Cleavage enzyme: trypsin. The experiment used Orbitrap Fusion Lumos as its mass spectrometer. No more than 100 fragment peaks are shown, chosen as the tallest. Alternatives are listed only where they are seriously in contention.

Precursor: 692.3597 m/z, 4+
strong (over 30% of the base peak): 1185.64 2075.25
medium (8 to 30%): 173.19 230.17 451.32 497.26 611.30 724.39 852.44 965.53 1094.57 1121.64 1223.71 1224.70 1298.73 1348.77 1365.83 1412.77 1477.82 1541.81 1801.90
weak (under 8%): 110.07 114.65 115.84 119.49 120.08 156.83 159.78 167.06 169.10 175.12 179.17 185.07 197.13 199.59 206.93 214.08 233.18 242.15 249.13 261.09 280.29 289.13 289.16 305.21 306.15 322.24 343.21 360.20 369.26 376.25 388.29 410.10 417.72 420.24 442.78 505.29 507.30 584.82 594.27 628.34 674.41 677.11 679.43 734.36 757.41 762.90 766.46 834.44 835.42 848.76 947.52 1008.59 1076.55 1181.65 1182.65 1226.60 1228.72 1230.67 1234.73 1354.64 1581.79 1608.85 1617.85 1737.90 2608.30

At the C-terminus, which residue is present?
It is arginine (R).

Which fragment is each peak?
175.12 y1 +R | 289.16 y2 +N | 360.20 y3 +A | 497.26 y4 +H | 249.13 y4 2+ | 611.30 y5 +N | 306.15 y5 2+ | 724.39 y6 +L | 852.44 y7 +Q | 965.53 y8 +I | 1094.57 y9 +E | 1354.64 y11 +EM | 1581.79 y13 +LN | 369.26 b1 2+ +[+304.2071]-K[+304.2071] | 442.78 b2 2+ +M[+15.9949] | 507.30 b3 2+ +E | 1185.64 b5 +GD | 1298.73 b6 +L | 1412.77 b7 +N | 1541.81 b8 +E | 1801.90 b10 +ME | 594.27 y5-NH3 | 835.42 y7-NH3 | 1076.55 y9-H2O | 1121.64 b5-CH4SO | 1234.73 b6-CH4SO | 1348.77 b7-CH4SO | 1477.82 b8-CH4SO | 762.90 b8-NH3 2+ | 1608.85 b9-CH4SO | 1737.90 b10-CH4SO | 242.15 internal-IQ | 261.09 internal-EM | 110.07 Imm-H | 305.21 intact tag

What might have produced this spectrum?
[+304.2071]-K[+304.2071]M[+15.9949]EGDLNEMEIQLNHANR
ID confidence: almost certain